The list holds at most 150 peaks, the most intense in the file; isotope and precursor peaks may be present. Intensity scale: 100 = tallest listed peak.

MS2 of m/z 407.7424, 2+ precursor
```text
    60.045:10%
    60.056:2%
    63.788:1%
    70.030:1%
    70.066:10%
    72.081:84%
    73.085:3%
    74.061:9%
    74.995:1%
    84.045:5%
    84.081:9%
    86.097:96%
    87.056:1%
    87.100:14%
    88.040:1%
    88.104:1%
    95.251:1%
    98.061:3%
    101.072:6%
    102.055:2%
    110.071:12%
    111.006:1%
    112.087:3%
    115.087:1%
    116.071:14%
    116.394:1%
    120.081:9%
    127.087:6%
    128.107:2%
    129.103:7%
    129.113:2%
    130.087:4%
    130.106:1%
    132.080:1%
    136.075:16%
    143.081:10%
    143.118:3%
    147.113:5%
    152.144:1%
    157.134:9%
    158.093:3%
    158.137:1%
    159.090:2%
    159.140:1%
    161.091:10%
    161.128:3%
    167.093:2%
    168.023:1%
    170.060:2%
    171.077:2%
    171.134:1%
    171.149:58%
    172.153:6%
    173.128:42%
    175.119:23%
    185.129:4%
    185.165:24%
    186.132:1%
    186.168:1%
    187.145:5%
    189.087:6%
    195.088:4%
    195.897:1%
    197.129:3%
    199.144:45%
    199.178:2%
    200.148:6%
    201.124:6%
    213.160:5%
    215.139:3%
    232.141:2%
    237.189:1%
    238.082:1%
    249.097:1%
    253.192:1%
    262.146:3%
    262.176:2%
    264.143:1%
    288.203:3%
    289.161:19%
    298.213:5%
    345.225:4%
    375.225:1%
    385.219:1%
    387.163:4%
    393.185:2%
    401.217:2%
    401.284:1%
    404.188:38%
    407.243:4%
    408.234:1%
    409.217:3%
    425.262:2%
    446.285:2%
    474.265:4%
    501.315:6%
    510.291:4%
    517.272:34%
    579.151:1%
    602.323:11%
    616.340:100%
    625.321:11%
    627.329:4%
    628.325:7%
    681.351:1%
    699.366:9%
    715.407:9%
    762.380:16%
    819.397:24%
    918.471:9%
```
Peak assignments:
72.081  Imm-V
73.085  Imm-V isotope
86.097  Imm-L/I
87.100  Imm-L/I isotope
88.104  Imm-L/I 2nd isotope
112.087  Imm-R-NH3
129.113  Imm-R
158.093  y1-NH3
171.149  a2
172.153  a2 isotope
175.119  y1
185.165  VL-CO internal
186.168  VL-CO internal isotope
199.144  b2
200.148  b2 isotope
213.160  VL internal
232.141  y2
289.161  y3
298.213  b3
387.163  y4-NH3
404.188  y4
517.272  y5
616.340  y6
715.407  y7
Peptide candidates:
1. VVVLN[Deamidated]GGR	0.99
Monoisotopic mass: 813.4709 Da; Precursor error: -0.7 ppm; Explained intensity: 59%; Bond coverage: 7 of 7

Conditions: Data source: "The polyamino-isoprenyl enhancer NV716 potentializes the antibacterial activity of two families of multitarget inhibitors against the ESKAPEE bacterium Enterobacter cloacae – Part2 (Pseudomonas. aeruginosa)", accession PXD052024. The sample under study is from Pseudomonas aeruginosa BWHPSA046. Target proteins of the cyclophostin/cyclipostin analog inhibitor probe CyC32yne were captured from a total lysate of Pseudomonas aeruginosa PAO1 by click-chemistry activity-based protein profiling. Probe-treated lysate was compared with a DMSO control lysate by label-free proteomics. Experimental condition: strain: PAO1; material: total cell lysate; extract: streptavidin enrichment of desthiobiotin-clicked proteins. Cleavage enzyme: trypsin. What were the spectra measured on? Q Exactive Plus. Note that fragments of known charge are reported as if singly charged.